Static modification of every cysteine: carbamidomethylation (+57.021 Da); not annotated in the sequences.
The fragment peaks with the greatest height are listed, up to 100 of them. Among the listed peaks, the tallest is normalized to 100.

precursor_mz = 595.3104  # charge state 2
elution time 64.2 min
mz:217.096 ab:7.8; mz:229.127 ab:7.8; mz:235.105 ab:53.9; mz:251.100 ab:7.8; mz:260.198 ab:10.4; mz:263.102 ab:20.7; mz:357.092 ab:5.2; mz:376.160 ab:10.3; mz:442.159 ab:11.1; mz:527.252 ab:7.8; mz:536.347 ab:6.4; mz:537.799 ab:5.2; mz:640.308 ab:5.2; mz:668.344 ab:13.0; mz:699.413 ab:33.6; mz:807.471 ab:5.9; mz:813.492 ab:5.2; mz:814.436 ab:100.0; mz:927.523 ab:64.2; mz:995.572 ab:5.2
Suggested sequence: DFIDYYLIK
Probability: 0.99
Precursor mass error: -0.4 ppm
Backbone bonds with an ion: 6 of 8
Neutral mass: 1188.606 Da
Order not shown by the fragments: Y6-L7, I8-K9
Peak identities:
ion	m/z
y6	814.436
y7	927.523
a2	235.105
y5	699.413
b2	263.102
internal-DYY	442.159
y2	260.198
y4	536.347
y8^2	537.799

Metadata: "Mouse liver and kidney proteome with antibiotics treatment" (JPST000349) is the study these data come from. The sample material stems from Mus musculus. Liver and kidney membrane fractions (crude and plasma membrane), digested and analysed on a TripleTOF 5600 in information-dependent acquisition mode. Digest: trypsin. Spectra from TripleTOF 5600.